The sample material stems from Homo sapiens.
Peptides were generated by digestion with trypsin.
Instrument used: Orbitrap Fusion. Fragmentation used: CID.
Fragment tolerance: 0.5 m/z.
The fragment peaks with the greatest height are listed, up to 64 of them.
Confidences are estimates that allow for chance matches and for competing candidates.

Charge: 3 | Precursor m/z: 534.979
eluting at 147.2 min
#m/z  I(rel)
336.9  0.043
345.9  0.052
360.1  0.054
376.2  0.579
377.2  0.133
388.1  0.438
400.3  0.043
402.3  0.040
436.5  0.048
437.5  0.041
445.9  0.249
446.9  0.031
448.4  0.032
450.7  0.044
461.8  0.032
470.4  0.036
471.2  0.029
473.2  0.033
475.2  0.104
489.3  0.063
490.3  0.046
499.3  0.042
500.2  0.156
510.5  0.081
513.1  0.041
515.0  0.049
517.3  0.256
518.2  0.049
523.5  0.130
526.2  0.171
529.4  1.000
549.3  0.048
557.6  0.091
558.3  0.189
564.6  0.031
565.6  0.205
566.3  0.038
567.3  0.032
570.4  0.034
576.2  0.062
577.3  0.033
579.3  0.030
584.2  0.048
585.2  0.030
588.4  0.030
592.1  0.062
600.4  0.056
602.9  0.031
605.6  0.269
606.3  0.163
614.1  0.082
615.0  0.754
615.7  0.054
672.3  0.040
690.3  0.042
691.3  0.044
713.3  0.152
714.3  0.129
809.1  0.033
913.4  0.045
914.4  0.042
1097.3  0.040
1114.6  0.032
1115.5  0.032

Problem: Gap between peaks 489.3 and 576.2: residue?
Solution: A residue mass of 87.0, that of serine (S), matches the observed gap of 86.9.

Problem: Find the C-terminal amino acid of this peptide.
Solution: Residue: lysine (K).

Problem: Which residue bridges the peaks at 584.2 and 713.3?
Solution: The gap comes to 129.1. The residue that fits is glutamate (E), residue mass 129.0.

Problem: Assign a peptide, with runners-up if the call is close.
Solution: LEDILESINSIK(tmt) - firm, 99%

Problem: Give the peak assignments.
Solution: 376.2 = y1, 445.9 = y6(2+), 713.3 = b6, 377.2 = y1 iso1, 557.6 = b10(2+) or y8-H2O(2+), 510.5 = y7(2+), 489.3 = y2, 576.2 = y3, 584.2 = b5, 913.4 = b8, 690.3 = y4

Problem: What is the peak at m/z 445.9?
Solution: Assignment for m/z 445.9: y6(2+), i.e. the last 6 residues (SINSIK), charge 2+.